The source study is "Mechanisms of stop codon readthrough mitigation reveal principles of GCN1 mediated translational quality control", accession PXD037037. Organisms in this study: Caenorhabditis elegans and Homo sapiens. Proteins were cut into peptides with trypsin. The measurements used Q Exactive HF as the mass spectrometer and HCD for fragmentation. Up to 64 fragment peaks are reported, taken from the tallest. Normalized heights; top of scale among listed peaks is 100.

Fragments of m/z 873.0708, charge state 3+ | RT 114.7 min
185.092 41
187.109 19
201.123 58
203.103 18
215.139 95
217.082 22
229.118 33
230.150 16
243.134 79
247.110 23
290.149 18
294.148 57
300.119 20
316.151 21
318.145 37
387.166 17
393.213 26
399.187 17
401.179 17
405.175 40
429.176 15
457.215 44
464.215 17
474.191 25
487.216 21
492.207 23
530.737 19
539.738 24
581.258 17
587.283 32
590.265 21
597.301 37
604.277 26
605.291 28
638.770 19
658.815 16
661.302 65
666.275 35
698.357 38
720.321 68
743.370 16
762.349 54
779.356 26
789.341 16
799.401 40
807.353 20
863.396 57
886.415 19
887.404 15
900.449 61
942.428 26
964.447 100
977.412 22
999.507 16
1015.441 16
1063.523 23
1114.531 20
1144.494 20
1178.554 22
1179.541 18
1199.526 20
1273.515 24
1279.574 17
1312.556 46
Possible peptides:
  IEPGYSSIDSSTTTDVTTTGFYM[Oxidation]K, high
Calculated monoisotopic mass: 2616.1789 Da | Error: +4.5 ppm | Matched intensity: 52% | Backbone bonds with an ion: 12 of 23 | Stretches of unproven order: I1-E2, P3-S7, I8-T13, M23-K24
Assigned peaks: 964.447 -> y8+, 215.139 -> a2+, 243.134 -> b2+, 661.302 -> y5+, 900.449 -> y8-CH4SO+, 863.396 -> y7+, 294.148 -> y2+, 762.349 -> y6+, 457.215 -> y3+, 799.401 -> y7-CH4SO+, 405.175 -> internal PGYS, 597.301 -> y5-CH4SO+, 318.145 -> internal PGY, 605.291 -> internal PGYSSI, 604.277 -> y4+, 942.428 -> y17++, 393.213 -> y3-CH4SO+, 1063.523 -> y9+, 492.207 -> internal PGYSS, 1178.554 -> y10+, 316.151 -> internal SID, 1179.541 -> y22-NH3++, 1279.574 -> y11+, 581.258 -> y10-NH3++, 230.150 -> y2-CH4SO+